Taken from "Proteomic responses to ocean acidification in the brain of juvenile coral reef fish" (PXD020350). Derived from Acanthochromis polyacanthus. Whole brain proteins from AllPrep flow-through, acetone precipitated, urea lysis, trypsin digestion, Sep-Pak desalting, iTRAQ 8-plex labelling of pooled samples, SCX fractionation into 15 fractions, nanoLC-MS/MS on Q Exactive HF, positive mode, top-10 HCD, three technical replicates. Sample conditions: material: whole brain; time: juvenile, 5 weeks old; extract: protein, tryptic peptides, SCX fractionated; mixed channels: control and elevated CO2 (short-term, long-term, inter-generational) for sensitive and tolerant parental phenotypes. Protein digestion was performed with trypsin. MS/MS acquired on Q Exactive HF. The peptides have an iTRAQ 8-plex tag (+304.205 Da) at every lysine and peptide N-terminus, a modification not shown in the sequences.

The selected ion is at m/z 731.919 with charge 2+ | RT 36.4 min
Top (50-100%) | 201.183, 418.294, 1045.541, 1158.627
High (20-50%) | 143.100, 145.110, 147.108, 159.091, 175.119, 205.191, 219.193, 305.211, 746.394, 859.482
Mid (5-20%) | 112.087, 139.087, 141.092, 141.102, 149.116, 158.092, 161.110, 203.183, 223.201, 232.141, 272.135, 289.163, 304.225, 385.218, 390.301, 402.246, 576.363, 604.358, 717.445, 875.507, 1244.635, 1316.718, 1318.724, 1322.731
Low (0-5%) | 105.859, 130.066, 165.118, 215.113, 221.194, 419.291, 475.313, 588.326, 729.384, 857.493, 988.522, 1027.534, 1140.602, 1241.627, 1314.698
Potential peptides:
1. LGELGTWLGGR [confident, 99%]
Mods: only the fixed ones | Calculated monoisotopic mass: 1461.8247 Da | Share of listed intensity explained: 44% | Source protein: ATP synthase membrane subunit f (A0A3Q1EHY9) | Position in protein: 18-28 | Organism: Acanthochromis polyacanthus | Measured neutral mass: 1461.823 Da
Assigned peaks: 112.087 immonium R-NH3; 158.092 y1-NH3; 159.091 immonium W; 175.119 y1; 215.113 y2-NH3; 232.141 y2; 272.135 y3-NH3; 289.163 y3; 305.211 cleaved tag; 385.218 y4-NH3; 390.301 a1; 402.246 y4; 418.294 b1; 475.313 b2; 576.363 a3; 588.326 y5; 604.358 b3; 717.445 b4; 746.394 y7; 859.482 y8; 875.507 b6; 988.522 y9; 1027.534 y10-H2O; 1045.541 y10